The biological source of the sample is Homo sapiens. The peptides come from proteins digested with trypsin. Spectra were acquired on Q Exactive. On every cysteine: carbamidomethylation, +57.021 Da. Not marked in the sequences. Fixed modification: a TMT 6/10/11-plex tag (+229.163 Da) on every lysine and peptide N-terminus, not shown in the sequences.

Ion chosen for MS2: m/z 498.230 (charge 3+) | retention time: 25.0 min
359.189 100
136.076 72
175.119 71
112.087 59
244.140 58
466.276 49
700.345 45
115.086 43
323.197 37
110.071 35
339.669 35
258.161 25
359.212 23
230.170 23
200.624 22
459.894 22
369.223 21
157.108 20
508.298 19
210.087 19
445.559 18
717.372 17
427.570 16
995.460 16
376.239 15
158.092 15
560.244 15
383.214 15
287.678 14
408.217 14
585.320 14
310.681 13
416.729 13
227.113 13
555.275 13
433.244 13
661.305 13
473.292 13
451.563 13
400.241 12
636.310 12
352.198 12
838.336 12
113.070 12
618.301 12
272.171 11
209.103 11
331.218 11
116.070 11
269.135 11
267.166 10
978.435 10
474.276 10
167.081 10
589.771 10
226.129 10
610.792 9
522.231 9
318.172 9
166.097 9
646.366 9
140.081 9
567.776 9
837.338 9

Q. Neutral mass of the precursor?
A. Subtract 1.00728 from the m/z and multiply the result by 3: 1491.668 Da.

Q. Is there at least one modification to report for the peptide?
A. Yes, phosphorylation on S8.

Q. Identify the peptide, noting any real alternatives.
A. ERSDYDRS(+79.97)R
Certainty: very high

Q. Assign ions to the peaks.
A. R-17 immonium 112.087, Y immonium 136.076, y1-18 157.108, y1-17 158.092, y1 175.119, y3-98^2 200.624, whole tag 230.170, y2-98 244.140, b2^2 258.161, a1 331.218, y5-98^2 339.669, b4^2 359.189, b1 359.212, y3-98 400.241, int(RSDY) 522.231, b7-17^2 567.776, b3-17 585.320, b8-98^2 610.792, b4-17 700.345, b4 717.372, b6-17 978.435, b6 995.460

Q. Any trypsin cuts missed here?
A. The peptide has 2, after R2 and R7.